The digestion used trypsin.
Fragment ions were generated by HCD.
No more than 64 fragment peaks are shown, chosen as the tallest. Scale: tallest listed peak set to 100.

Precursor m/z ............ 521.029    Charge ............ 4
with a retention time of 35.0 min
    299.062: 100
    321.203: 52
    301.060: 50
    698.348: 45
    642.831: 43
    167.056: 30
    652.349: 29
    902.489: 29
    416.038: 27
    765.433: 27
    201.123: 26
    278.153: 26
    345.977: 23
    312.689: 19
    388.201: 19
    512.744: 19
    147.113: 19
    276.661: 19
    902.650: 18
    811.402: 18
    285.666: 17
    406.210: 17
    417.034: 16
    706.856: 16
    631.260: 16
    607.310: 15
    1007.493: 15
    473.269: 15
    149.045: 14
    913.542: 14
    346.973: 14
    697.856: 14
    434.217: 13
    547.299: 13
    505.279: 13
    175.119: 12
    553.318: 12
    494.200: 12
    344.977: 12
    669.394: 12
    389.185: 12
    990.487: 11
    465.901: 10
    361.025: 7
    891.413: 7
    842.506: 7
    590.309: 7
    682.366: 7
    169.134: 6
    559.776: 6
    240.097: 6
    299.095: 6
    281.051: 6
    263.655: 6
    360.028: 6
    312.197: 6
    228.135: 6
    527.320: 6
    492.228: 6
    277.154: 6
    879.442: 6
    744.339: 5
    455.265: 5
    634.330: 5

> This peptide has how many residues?
It contains 18 residues.

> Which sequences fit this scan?
KKDTPVQASSHHLFVQMK
Reliability: 0.99
Runners-up: nothing close

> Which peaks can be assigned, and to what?
y1 147.113, y2 278.153, y3 406.210, y4 505.279, y5 652.349, y6 765.433, y7 902.489, y10++ 607.310, y11++ 642.831, y12++ 706.856, b4 473.269, b5++ 285.666, b6 669.394, b11++ 590.309, y3-H2O 388.201, y3-NH3 389.185, y12-H2O++ 697.856, y12-NH3++ 698.348, b4-H2O 455.265, b4-H2O++ 228.135, b5-H2O++ 276.661, b5-NH3++ 277.154

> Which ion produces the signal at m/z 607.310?
At m/z 607.310 the ion is y10++, which denotes the last 10 residues (SSHHLFVQMK), charge 2+.

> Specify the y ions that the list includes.
y1, y2, y3, y4, y5, y6, y7, y10, y11 and y12.